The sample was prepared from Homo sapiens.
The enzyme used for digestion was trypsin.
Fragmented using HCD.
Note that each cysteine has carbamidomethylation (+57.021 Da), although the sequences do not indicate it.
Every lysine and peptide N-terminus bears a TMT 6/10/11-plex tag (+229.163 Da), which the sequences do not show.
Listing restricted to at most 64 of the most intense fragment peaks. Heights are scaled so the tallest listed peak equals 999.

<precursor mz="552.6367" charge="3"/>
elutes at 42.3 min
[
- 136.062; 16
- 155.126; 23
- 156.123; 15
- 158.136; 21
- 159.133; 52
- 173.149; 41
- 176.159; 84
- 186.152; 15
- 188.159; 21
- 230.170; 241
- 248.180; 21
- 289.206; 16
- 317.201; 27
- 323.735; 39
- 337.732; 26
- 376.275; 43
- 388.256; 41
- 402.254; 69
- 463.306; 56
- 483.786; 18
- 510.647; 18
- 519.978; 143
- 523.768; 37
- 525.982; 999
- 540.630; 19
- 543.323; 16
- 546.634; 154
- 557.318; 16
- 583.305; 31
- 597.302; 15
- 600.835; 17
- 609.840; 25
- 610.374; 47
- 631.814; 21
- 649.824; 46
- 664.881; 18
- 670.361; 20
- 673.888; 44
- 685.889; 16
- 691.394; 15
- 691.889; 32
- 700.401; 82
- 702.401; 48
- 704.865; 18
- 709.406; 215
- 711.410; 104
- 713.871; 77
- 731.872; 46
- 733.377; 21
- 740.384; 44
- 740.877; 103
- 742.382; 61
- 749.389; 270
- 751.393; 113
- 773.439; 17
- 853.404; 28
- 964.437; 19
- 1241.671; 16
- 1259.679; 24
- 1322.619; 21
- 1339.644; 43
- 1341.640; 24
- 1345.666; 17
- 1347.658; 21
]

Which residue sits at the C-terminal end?
Lysine, written K.

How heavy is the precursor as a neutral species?
Neutral mass = 3 × (m/z − 1.00728) = 1654.888 Da.

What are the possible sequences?
SKEY[Phospho]FSK (99%)

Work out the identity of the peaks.
230.170 cleaved tag
289.206 a1
317.201 b1
337.732 b2++
376.275 y1
402.254 b3++
463.306 y2
519.978 precursor-H3PO4+++
523.768 b4++
546.634 precursor-H2O+++
597.302 b5++
610.374 y3
631.814 b6-H2O++
670.361 y6++
853.404 y4
964.437 y5-H2O